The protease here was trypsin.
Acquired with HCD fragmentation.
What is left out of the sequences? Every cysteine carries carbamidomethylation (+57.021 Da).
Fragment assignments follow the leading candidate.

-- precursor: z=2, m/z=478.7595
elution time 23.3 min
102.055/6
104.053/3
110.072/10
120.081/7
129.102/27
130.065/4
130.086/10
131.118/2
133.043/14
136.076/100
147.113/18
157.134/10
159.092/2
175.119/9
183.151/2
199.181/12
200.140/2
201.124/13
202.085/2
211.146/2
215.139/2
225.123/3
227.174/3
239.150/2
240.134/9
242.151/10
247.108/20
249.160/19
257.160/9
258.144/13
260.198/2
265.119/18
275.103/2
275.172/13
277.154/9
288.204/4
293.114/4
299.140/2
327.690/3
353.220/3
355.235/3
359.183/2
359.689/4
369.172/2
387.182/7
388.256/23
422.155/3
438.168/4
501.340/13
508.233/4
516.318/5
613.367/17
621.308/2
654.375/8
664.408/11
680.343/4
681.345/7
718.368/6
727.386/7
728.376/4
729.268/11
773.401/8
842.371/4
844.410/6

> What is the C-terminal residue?
K = lysine.

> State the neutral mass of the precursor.
Subtract 1.00728 from the m/z and multiply the result by 2: 955.504 Da.

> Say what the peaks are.
147.113 [y1], 275.172 [y2], 388.256 [y3], 501.340 [y4], 664.408 [y5], 293.114 [b2], 129.102 [y1-H2O], 130.086 [y1-NH3], 257.160 [y2-H2O], 258.144 [y2-NH3], 275.103 [b2-H2O], 438.168 [b3-H2O], 102.055 [a1], 265.119 [a2], 199.181 [internal-II-CO], 227.174 [internal-II], 242.151 [internal-IQ], 249.160 [internal-YI-CO], 277.154 [internal-YI], 355.235 [internal-IIQ], 136.076 [immonium Y]

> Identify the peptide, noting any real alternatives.
EYYIIQK
Conf.: near certain

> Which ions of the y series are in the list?
y1, y2, y3, y4 and y5.